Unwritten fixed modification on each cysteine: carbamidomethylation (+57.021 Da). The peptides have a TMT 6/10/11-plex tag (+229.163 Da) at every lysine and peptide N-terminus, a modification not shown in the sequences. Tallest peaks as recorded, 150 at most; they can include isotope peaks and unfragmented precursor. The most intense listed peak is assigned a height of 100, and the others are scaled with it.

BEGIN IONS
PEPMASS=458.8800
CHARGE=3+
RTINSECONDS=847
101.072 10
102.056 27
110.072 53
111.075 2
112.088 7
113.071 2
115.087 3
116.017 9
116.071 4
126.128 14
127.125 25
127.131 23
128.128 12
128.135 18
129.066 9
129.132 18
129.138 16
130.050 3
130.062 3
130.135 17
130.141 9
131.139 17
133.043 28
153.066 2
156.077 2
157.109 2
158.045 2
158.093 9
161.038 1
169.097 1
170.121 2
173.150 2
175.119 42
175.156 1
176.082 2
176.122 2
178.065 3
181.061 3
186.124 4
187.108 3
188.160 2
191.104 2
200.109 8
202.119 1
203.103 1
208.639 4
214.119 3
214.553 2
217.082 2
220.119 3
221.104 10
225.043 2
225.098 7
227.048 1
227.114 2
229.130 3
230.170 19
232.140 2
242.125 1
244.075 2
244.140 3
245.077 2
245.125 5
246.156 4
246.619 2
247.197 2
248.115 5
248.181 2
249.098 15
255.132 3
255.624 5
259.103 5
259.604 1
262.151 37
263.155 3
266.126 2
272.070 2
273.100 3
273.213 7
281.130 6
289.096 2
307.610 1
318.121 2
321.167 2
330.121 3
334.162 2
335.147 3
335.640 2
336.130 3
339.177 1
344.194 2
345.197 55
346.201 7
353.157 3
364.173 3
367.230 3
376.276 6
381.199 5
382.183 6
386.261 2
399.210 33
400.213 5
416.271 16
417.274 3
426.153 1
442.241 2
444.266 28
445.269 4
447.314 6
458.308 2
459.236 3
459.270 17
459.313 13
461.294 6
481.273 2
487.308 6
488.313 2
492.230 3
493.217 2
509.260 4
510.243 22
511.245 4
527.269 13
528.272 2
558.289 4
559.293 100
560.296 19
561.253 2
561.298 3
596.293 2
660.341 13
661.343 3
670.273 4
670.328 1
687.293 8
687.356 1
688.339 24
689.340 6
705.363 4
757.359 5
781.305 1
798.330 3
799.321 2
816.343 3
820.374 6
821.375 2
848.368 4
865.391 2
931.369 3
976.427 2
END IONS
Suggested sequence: DVDECQHSR
Match probability: 0.99
Competing matches: none
PTMs: only the fixed ones
Calculated monoisotopic mass: 1373.6197 Da
Error: -1.1 ppm
Share of listed intensity explained: 76%
Bonds covered: 8 of 8
Protein match: Nidogen-1 (Nid1, P10493)
Protein positions: 800-808
Order not shown by the fragments: none
Marked peaks: 101.072 = Q immonium, 102.056 = E immonium, 110.072 = H immonium, 111.075 = H immonium iso1, 112.088 = R-NH3 immonium, 126.128 = reporter, 127.125 = reporter, 127.131 = reporter, 128.128 = reporter, 128.135 = reporter, 129.132 = reporter, 129.138 = reporter, 130.135 = reporter, 130.141 = reporter, 131.139 = reporter, 133.043 = C(cam) immonium, 157.109 = y1-H2O, 158.093 = y1-NH3, 175.119 = y1, 176.122 = y1 iso1, 191.104 = y3-H2O²⁺, 200.109 = y3²⁺, 217.082 = internal DE-CO, 225.098 = internal HS, 230.170 = whole tag, 244.140 = y2-H2O, 245.077 = internal DE, 245.125 = y2-NH3, 255.132 = y4-H2O²⁺, 255.624 = y4-NH3²⁺, 262.151 = y2, 263.155 = y2 iso1, 266.126 = internal QH, 289.096 = internal CQ, 335.147 = y5-H2O²⁺, 335.640 = y5-NH3²⁺, 345.197 = b1, 346.201 = b1 iso1, 353.157 = internal QHS, 381.199 = y3-H2O, 382.183 = y3-NH3, 399.210 = y3, 400.213 = y3 iso1, 416.271 = a2, 417.274 = a2 iso1, 426.153 = internal CQH, 444.266 = b2, 445.269 = b2 iso1, 509.260 = y4-H2O, 510.243 = y4-NH3, 511.245 = y4-NH3 iso1, 527.269 = y4, 528.272 = y4 iso1, 559.293 = b3, 560.296 = b3 iso1, 561.298 = b3 iso2, 660.341 = a4, 661.343 = a4 iso1, 670.273 = y5-NH3, 670.328 = b4-H2O, 687.293 = y5, 688.339 = b4, 689.340 = b4 iso1, 798.330 = y6-H2O, 799.321 = y6-NH3, 816.343 = y6, 820.374 = a5, 821.375 = a5 iso1, 848.368 = b5, 931.369 = y7, 976.427 = b6

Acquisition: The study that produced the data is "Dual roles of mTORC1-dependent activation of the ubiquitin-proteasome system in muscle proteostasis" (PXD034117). Organism(s): Mus musculus. Conditions of this sample: material: skeletal muscle. Protease: trypsin. The instrument used was Q Exactive HF.